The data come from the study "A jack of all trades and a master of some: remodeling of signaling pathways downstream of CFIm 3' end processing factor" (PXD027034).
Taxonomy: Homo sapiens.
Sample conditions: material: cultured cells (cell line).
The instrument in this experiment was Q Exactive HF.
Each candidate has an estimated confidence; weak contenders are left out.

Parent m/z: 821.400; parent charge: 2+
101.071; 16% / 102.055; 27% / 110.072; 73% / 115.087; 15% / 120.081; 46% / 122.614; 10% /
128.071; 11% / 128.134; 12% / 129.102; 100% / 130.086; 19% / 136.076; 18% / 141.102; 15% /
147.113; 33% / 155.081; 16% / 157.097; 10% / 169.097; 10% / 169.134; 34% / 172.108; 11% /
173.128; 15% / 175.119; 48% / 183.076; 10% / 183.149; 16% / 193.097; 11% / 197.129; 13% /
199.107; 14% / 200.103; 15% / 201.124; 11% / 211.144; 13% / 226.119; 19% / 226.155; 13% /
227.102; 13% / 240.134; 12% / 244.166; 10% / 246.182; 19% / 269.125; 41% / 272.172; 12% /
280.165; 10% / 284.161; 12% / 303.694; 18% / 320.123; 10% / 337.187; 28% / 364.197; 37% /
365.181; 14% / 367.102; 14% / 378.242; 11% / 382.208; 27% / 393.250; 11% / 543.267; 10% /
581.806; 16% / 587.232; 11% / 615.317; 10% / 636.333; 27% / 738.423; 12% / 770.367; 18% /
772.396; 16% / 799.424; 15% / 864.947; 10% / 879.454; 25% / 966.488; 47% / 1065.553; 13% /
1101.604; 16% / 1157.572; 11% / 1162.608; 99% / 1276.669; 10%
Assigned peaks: 147.113 is y1, 246.182 is y2, 393.250 is y3, 636.333 is y6, 879.454 is y9, 966.488 is y10, 1065.553 is y11, 1162.608 is y12, 581.806 is y12²⁺, 200.103 is b2, 367.102 is b3, 129.102 is y1-H2O, 130.086 is y1-NH3, 183.076 is b2-NH3, 269.125 is b3-H3PO4, 382.208 is b4-H3PO4, 101.071 is a1, 172.108 is a2, 284.161 is int PVS, 320.123 is int GDF, 120.081 is Imm-F
Putative peptide: QAS[Phospho]LPVSGSVAGDFVK
P(correct): 99%
Other contenders: none in contention
Modified residues: phosphorylation on S3
Formula: C69H113N18O26P
Explained intensity: 46%
Bond coverage: 10 of 15
Protein: Serine/threonine-protein kinase WNK2 (WNK2, Q9Y3S1)
Position in protein: 1860-1875
Protein's organism: Homo sapiens
Measured neutral mass: 1640.785 Da
Order taken from the database: Q1-A2, G8-V10, A11-D13